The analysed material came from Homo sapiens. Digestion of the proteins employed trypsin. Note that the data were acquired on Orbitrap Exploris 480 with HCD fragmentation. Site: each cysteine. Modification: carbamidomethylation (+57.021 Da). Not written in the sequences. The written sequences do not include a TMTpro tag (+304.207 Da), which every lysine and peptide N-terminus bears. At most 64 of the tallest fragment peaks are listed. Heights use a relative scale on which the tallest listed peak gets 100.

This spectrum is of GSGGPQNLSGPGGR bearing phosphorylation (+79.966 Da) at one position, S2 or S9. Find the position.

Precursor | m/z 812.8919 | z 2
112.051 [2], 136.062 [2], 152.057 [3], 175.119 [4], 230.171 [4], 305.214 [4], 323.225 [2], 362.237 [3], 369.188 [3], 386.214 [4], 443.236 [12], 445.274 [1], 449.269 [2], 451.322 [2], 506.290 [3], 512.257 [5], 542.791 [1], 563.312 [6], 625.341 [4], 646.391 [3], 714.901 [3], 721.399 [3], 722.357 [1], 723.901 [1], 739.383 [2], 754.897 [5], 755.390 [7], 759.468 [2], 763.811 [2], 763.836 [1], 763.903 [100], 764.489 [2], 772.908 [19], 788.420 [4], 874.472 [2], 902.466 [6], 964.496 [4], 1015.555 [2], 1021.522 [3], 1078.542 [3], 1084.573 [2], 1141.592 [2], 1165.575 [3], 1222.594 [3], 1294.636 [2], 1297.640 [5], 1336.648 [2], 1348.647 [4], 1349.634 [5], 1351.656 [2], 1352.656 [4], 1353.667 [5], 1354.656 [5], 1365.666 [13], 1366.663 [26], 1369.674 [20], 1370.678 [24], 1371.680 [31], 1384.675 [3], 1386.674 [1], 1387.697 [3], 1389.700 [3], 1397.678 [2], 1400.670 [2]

Result: site S9, GSGGPQNLS[+79.9663]GPGGR. Supporting ion data: b4 at 563.312, b6 at 788.420 and b7 at 902.466. Fit: S9, not S2.

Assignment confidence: near certain, 99%
What each peak is:
y1 175.119
tag ion 305.214
b1 362.237
y4-NH3 369.188
y4 386.214
y5 443.236
b2 449.269
b3 506.290
y6-H3PO4 512.257
b4 563.312
y7-H3PO4 625.341
y8-H3PO4 739.383
precursor-H3PO4^2 763.903
b6 788.420
a7 874.472
b7 902.466
y10-H3PO4 964.496
b8 1015.555
y11-H3PO4 1021.522
y12-H3PO4 1078.542
b9-H3PO4 1084.573
b10-H3PO4 1141.592
y13-H3PO4 1165.575